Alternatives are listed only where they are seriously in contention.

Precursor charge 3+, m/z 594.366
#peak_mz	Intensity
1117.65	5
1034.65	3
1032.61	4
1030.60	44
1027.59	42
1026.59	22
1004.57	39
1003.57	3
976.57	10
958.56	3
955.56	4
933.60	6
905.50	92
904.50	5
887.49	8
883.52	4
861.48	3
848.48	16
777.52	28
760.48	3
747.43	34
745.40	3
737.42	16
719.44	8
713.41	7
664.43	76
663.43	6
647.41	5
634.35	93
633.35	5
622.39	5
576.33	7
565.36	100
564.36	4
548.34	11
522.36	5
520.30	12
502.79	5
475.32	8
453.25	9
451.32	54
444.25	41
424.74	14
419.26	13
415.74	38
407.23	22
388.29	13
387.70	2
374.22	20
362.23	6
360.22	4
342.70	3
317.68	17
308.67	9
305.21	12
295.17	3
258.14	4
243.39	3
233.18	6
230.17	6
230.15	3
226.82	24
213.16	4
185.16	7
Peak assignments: 451.32 [y1], 565.36 [y2], 664.43 [y3], 777.52 [y4], 933.60 [y6], 1034.65 [y7], 419.26 [b1], 520.30 [b2], 634.35 [b3], 747.43 [b4], 848.48 [b5], 905.50 [b6], 1004.57 [b7], 1117.65 [b8], 548.34 [y2-NH3], 647.41 [y3-NH3], 622.39 [y9-H2O++], 887.49 [b6-H2O], 719.44 [a4], 976.57 [a7], 185.16 [int VI-CO], 213.16 [int VI], 258.14 [int TGV], 305.21 [tag ion]
Call: [TMTpro]-NTNITGVIVNK[TMTpro] [99%]
Mods: a TMTpro tag on the N-terminus and a TMTpro tag on K11
Molecular formula: C66[13C]14H139N17[15N]4O23
Share of listed intensity explained: 59%
Order taken from the database: none

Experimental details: The proteins had been digested by trypsin. Measured on Orbitrap Fusion Lumos.